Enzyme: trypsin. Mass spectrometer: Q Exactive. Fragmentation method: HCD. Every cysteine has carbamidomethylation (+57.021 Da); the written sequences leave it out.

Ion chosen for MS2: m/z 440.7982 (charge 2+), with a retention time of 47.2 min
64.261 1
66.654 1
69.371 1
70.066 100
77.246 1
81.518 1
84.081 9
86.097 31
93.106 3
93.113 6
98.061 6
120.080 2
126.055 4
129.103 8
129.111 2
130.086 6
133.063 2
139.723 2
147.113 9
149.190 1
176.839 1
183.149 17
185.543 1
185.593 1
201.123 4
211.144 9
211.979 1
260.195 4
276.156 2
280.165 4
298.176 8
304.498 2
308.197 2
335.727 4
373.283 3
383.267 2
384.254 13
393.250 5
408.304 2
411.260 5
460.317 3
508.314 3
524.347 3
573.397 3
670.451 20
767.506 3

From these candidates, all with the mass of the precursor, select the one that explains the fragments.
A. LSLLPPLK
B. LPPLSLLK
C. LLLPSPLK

Candidate B.

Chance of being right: 99%
Labelled peaks: 70.066 is P immonium | 84.081 is K-NH3 immonium | 86.097 is L/I immonium | 129.103 is y1-H2O | 130.086 is y1-NH3 | 147.113 is y1 | 183.149 is a2 | 201.123 is int. LS | 211.144 is b2 | 260.195 is y2 | 280.165 is int. PLS-H2O | 298.176 is int. PLS | 308.197 is b3 | 335.727 is y6++ | 373.283 is y3 | 384.254 is y7++ | 411.260 is int. PLSL | 460.317 is y4 | 508.314 is b5 | 524.347 is int. PLSLL | 573.397 is y5 | 670.451 is y6 | 767.506 is y7